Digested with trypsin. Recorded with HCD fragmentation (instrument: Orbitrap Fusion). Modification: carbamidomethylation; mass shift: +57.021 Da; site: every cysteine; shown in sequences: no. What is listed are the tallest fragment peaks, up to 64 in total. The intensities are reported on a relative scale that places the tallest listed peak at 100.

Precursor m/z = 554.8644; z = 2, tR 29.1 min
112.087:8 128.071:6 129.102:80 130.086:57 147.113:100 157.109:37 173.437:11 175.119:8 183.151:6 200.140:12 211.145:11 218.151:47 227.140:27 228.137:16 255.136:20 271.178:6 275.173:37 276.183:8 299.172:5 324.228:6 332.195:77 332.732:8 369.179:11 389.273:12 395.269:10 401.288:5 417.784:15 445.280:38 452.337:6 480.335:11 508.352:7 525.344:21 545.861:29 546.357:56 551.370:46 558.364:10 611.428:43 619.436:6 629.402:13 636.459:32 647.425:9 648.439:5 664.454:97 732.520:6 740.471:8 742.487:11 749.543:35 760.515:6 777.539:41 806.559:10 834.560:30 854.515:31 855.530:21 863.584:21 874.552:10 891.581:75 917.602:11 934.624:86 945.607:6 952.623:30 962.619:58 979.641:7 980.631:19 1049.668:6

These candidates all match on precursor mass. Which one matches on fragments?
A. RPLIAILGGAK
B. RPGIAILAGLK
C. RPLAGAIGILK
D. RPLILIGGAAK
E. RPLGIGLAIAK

It's A: RPLIAILGGAK.

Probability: 0.99
Marked peaks: 147.11 [y1+], 664.45 [b6+], 934.62 [a10+], 129.10 [y1-H2O+], 332.20 [y4+], 891.58 [b9+], 962.62 [b10+], 130.09 [y1-NH3+], 546.36 [parent-NH3++], 218.15 [y2+], 551.37 [b5+], 777.54 [b7+], 445.28 [y5+], 275.17 [y3+], 749.54 [a7+], 636.46 [a6+], 834.56 [b8+], 952.62 [y10+], 545.86 [parent-H2O++], 863.58 [a9+], 228.14 [int(LGG)], 417.78 [b8++], 629.40 [y7+], 200.14 [y2-H2O+], 389.27 [b7++], 742.49 [y8+], 211.15 [int(PL)], 480.34 [b4+], 395.27 [int(PLIA)], 874.55 [b9-NH3+], 558.36 [y6+], 647.43 [b6-NH3+], 332.73 [b6++], 112.09 [immonium R-NH3], 508.35 [int(PLIAI)], 183.15 [int(PL-CO)], 760.52 [b7-NH3+], 324.23 [int(PLI)], 452.34 [a4+], 299.17 [int(LGGA)]